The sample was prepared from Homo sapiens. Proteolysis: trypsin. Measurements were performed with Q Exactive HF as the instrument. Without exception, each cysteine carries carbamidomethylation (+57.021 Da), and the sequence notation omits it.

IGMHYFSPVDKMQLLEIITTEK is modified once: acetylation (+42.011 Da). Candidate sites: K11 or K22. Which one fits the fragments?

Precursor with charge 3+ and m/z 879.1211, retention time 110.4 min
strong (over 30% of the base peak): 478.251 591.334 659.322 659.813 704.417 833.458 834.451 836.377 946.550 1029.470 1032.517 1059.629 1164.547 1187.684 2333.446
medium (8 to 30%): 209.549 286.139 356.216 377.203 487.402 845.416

The fragment evidence, y4 at 478.251, y7 at 833.458 and y8 at 946.550, agrees with K11 but not with K22. With the modification at K11, the peptide reads IGMHYFSPVDK(+42.01)MQLLEIITTEK.

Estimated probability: 0.99
Peak identities: y8 (946.55); y4 (478.25); y7 (833.46); b7 (836.38); y9 (1059.63); y5 (591.33); b11^2 (659.32); y10 (1187.68); y6 (704.42); b14^2 (845.42); int(LLE) (356.22); int(DK(+42.01)) (286.14); y3 (377.20)